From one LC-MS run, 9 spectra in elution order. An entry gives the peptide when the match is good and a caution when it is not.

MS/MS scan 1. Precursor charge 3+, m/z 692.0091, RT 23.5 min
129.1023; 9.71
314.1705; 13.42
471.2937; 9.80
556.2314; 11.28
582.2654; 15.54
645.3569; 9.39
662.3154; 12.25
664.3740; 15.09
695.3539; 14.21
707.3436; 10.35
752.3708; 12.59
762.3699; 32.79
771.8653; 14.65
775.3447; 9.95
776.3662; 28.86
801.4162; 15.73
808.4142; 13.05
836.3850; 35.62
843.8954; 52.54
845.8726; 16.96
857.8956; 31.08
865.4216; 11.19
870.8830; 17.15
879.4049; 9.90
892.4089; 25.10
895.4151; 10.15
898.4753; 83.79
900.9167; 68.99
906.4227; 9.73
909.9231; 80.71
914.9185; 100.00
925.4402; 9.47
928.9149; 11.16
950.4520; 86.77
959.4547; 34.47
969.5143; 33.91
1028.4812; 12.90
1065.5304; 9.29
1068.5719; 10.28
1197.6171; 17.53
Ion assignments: none
Peptide call: unassigned
Observed mass: 2073.005 Da

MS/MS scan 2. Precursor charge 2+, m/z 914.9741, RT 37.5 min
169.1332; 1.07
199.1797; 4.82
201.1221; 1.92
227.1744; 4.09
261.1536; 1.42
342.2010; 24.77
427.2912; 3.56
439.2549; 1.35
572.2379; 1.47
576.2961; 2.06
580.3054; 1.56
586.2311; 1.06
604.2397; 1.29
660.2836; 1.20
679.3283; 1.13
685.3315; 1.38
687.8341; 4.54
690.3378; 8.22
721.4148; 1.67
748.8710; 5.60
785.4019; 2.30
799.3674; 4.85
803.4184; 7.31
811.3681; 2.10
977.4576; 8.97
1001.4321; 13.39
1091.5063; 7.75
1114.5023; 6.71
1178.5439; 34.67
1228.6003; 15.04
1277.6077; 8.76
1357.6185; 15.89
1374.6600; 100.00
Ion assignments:
y12: 1374.6600
y10: 1178.5439
b3: 342.2010
y8: 977.4576
y11: 1277.6077
y6: 690.3378
y9: 1091.5063
y7: 803.4184
a2: 199.1797
y12 2+: 687.8341
b2: 227.1744
y7-H2O: 785.4019
y5: 576.2961
y2: 261.1536
int. PVSNC[Propionamide]L: 685.3315
int. IDIP: 439.2549
y12-NH3 2+: 679.3283
Peptide call: LIDIPVSNC[Propionamide]LNSDINK, strong, 90%
Matched intensity: 74%; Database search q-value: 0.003; Observed mass: 1827.934 Da; Order taken from the database: S12-I14, N15-K16

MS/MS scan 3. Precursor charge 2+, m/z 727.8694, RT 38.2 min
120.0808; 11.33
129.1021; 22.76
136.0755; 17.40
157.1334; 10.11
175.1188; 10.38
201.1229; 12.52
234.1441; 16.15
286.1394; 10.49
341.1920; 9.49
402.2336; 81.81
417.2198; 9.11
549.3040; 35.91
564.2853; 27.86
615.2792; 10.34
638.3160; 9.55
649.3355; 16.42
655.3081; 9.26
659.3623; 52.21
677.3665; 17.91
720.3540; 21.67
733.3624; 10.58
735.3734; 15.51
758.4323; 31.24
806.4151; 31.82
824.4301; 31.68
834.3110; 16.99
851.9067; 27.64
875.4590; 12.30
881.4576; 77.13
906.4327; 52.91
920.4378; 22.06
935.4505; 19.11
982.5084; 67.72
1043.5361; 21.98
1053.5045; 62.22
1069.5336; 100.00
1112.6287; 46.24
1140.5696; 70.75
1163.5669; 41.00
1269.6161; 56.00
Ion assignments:
y10: 1069.5336
y8: 881.4576
y11: 1140.5696
y9: 982.5084
y12: 1269.6161
y7: 824.4301
y5: 564.2853
y6: 677.3665
imm. F: 120.0808
y1: 175.1188
a2: 157.1334
y4: 417.2198
Peptide call: ALEASTGFLFGQGR with an M+1 precursor, strong, 90%
Matched intensity: 40%; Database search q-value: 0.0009; Observed mass: 1453.724 Da (M+1 peak); Order taken from the database: A1-L2, G11-G13

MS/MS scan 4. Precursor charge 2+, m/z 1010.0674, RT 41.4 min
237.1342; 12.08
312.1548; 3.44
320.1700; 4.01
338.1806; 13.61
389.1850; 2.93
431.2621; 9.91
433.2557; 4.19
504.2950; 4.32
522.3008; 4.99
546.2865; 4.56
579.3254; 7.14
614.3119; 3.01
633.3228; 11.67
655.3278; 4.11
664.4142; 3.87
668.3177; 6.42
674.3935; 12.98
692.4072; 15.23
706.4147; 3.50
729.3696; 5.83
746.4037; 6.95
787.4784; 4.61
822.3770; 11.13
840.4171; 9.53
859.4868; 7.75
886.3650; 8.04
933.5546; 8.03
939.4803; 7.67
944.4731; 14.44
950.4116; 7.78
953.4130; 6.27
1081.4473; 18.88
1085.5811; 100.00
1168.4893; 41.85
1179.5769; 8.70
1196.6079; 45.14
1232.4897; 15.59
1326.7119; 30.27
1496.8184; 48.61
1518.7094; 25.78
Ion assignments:
y10: 1085.5811
y14: 1496.8184
y11-NH3: 1196.6079
y12: 1326.7119
b7: 692.4072
b3: 338.1806
b7-H2O: 674.3935
b2: 237.1342
y6: 633.3228
y4: 431.2621
b9: 933.5546
y8: 859.4868
b6: 579.3254
y7: 746.4037
y7-NH3: 729.3696
b5: 522.3008
b8-H2O: 787.4784
y5: 546.2865
b5-H2O: 504.2950
b4-H2O: 433.2557
int. PELLSD: 655.3278
b3-H2O: 320.1700
a7: 664.4142
Peptide call: VHTLAGLIQPELLSDGQVK with an M+1 precursor, very strong, 99%
Matched intensity: 65%; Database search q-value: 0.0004; Observed mass: 2018.120 Da (M+1 peak); Order taken from the database: V1-H2, L4-A5, I8-Q9, P10-E11, G16-K19

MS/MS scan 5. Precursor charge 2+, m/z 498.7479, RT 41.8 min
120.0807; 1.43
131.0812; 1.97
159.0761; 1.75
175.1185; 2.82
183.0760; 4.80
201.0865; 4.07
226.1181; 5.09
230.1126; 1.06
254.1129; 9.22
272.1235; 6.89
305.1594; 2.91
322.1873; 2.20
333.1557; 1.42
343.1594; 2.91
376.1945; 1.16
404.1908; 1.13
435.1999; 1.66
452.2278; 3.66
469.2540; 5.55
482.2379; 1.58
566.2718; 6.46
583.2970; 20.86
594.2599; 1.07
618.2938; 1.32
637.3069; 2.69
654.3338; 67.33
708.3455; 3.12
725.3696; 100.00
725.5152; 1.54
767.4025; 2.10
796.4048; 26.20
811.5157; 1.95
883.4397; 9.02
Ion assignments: none
Peptide call: not identified
Observed mass: 995.481 Da

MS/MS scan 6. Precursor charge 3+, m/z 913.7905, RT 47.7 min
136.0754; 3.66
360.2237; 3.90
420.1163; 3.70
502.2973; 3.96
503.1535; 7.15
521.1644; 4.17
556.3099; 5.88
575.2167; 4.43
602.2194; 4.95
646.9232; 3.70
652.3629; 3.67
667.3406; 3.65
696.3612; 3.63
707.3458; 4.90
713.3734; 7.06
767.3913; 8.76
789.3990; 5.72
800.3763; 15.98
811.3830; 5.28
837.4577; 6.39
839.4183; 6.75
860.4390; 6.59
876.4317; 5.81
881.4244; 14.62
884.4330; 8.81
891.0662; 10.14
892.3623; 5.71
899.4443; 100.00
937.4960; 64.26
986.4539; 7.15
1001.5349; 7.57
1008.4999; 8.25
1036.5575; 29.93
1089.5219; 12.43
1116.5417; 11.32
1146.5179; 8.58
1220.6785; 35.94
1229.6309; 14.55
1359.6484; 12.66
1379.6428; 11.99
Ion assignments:
b13: 1379.6428
y11: 1001.5349
y6: 502.2973
y4: 360.2237
Peptide call: GLIADGMQNAFNFELDDAANKAAVGGK with an M+2 precursor, weak, 50% or GLIADGMQNAFN[Deamidated]FELDDAANKAAVGGK with an M+1 precursor, very weak, 5%
The extra dalton could be deamidation or an isotope peak.
Observed mass: 2738.350 Da (M+2 peak)

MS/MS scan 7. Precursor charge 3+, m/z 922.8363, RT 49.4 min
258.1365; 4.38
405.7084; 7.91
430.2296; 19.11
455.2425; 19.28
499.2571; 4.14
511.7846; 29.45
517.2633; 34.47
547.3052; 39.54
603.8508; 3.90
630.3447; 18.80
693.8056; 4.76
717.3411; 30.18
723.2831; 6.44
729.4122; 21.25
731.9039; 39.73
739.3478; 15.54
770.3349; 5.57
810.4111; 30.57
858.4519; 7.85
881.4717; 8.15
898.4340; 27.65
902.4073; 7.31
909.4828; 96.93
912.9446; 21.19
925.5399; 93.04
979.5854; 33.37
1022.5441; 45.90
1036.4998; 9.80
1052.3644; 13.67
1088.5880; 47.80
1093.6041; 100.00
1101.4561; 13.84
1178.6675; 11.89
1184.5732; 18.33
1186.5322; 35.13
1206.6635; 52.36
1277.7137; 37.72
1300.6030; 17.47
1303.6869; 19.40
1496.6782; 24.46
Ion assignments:
b10: 1093.6041
b8: 909.4828
y9: 925.5399
b11: 1206.6635
y10: 1088.5880
b9: 1022.5441
b14 2+: 731.9039
b10 2+: 547.3052
b12: 1277.7137
y5: 517.2633
b7: 810.4111
b9 2+: 511.7846
y7: 729.4122
y12: 1303.6869
b8 2+: 455.2425
y4: 430.2296
y6: 630.3447
b7 2+: 405.7084
y5-H2O: 499.2571
b11 2+: 603.8508
Peptide call: RPEVQEAVLALANASQYPVVISPDAK with an M+1 precursor, very strong, 99%
Matched intensity: 71%; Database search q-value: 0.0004; Observed mass: 2765.487 Da (M+1 peak); Order taken from the database: R1-A7, N13-A14, S15-Q16, P18-V19, P23-K26

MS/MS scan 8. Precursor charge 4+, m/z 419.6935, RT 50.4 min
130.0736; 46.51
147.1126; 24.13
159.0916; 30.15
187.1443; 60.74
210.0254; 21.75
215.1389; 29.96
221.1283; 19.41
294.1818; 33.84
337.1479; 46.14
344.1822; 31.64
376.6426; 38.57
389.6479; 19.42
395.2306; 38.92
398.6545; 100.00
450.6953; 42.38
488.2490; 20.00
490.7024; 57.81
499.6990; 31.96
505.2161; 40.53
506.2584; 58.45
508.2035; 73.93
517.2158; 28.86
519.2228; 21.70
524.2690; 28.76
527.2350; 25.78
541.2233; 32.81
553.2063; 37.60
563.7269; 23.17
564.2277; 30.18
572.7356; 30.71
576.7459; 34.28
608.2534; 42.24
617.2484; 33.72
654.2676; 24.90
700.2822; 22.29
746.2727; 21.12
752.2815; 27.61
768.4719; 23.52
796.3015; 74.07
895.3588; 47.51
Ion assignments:
b7: 796.3015
y8-H2O 2+: 508.2035
a2: 187.1443
y4-H2O: 506.2584
b8: 895.3588
y10-H2O 2+: 608.2534
y3: 395.2306
y2: 294.1818
y10 2+: 617.2484
b3: 344.1822
y9-H2O 2+: 572.7356
imm. W: 159.0916
b2: 215.1389
y8 2+: 517.2158
y4: 524.2690
y1: 147.1126
Peptide call: TLEVAEDVWAETFK plus a calcium ion in place of two protons (+37.947 Da), site not determined, strong, 90%
Observed mass: 1674.745 Da

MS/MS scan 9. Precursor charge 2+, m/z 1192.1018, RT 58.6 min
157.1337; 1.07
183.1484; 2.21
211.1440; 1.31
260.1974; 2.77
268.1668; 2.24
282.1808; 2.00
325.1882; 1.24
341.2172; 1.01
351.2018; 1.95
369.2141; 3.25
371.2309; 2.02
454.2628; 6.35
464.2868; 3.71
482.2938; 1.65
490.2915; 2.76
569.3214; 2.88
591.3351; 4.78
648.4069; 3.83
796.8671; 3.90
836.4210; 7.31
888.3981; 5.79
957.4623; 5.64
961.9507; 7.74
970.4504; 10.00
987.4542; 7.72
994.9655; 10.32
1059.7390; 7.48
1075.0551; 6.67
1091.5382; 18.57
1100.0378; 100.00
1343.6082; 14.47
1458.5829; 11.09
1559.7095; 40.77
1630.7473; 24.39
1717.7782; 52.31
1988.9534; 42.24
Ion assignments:
y21 2+: 1100.0378
y16: 1717.7782
y19: 1988.9534
y14: 1559.7095
y15: 1630.7473
y21-NH3 2+: 1091.5382
y19 2+: 994.9655
y8: 987.4542
y7: 836.4210
y18-H2O 2+: 957.4623
y5: 591.3351
b7-H2O: 648.4069
int. PLGT: 369.2141
y2: 260.1974
y4: 490.2915
int. PLG: 268.1668
int. LP-CO: 183.1484
y3-H2O: 371.2309
b3: 282.1808
int. PLGTL: 482.2938
int. LP: 211.1440
a2: 157.1337
Peptide call: ALPLGTLSASETAALENMTTELK plus a sodium ion in place of a proton (+21.982 Da), site not determined, strong, 90%
Observed mass: 2382.189 Da

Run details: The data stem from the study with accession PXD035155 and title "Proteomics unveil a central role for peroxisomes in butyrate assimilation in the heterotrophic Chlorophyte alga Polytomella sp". organism=Polytomella sp. SAG 198.80. Sample details: strain: SAG 198.80; material: cells; medium: HBP medium with butyrate (1 gC/L); time: exponential growth phase. Enzyme used for proteolysis: trypsin. Note that the instrument was Q Exactive HF.